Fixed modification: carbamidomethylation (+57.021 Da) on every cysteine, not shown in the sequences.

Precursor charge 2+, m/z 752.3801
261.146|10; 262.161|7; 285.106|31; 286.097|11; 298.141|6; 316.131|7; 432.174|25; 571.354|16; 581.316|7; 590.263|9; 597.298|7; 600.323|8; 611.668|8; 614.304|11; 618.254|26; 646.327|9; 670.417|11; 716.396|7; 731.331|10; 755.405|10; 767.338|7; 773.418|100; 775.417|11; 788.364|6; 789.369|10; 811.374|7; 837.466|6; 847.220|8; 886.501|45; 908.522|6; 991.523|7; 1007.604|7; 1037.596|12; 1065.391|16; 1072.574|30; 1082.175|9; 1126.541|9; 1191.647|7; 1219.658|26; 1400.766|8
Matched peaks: 716.396 -> y6; 773.418 -> y7 +G; 886.501 -> y8 +L; 1072.574 -> y9 +W; 1219.658 -> y10 +F; 285.106 -> b2 +(+26)-EE; 432.174 -> b3 +F; 618.254 -> b4 +W; 731.331 -> b5 +L; 788.364 -> b6 +G; 755.405 -> y7-H2O; 590.263 -> a4
Proposed peptide: (+26)-EEFWLGLDNLNK
P(correct): 40%
Observed mass: 1502.746 Da

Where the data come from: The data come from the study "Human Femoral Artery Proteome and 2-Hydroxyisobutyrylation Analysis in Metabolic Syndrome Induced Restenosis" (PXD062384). Organism of origin: Homo sapiens. The proteins underwent trypsin digestion. The spectra were recorded on timsTOF Pro. Fragment m/z values are singly charged equivalents where a charge could be assigned, and as recorded otherwise.